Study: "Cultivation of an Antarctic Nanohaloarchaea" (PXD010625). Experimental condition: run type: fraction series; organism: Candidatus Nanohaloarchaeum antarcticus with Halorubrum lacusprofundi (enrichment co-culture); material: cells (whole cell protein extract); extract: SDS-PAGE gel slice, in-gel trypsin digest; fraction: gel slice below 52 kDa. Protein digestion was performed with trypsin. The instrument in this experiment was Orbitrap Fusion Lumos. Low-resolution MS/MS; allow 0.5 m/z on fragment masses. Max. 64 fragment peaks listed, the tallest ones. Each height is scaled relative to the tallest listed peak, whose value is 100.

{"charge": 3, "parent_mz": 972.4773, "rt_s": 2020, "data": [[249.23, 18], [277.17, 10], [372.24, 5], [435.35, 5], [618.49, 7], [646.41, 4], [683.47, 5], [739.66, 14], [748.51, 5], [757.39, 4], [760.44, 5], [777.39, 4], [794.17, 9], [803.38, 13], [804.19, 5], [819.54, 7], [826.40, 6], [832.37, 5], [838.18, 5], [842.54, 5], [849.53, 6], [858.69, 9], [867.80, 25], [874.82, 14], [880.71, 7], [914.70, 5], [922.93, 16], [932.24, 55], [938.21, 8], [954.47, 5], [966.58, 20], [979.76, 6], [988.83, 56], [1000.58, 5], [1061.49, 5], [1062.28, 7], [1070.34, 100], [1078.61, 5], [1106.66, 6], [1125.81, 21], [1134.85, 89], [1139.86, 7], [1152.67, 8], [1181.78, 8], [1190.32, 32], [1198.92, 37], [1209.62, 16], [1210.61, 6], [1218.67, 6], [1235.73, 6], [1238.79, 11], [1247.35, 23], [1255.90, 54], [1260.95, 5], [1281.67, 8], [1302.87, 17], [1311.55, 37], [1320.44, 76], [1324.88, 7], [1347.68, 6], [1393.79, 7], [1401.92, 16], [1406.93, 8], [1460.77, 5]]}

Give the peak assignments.
435.35 is y3+, 849.53 is y6+, 1106.66 is y8+, 1235.73 is y9+, 618.49 is y9++, 739.66 is y11++, 803.38 is y12++, 867.80 is y13++, 932.24 is y14++, 988.83 is y15++, 1070.34 is y16++, 1134.85 is y17++, 1198.92 is y18++, 1255.90 is y19++, 1320.44 is y20++, 1401.92 is y21++, 277.17 is b2+, 777.39 is b6+, 1218.67 is y9-NH3+, 1347.68 is y10-NH3+, 858.69 is y13-H2O++, 922.93 is y14-H2O++, 1125.81 is y17-H2O++, 760.44 is b6-NH3+, 249.23 is a2+, 874.82 is y20-H2O+++ or y20-NH3+++, 966.58 is p-H2O+++

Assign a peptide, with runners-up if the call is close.
LYENQEYIEQKLEEQEREEIFR
Posterior probability: 99%

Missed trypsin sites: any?
2 skipped, after K11 and R17.

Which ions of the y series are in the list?
y3, y6, y8, y9, y11, y12, y13, y14, y15, y16, y17, y18, y19, y20 and y21.

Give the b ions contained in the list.
b2 and b6.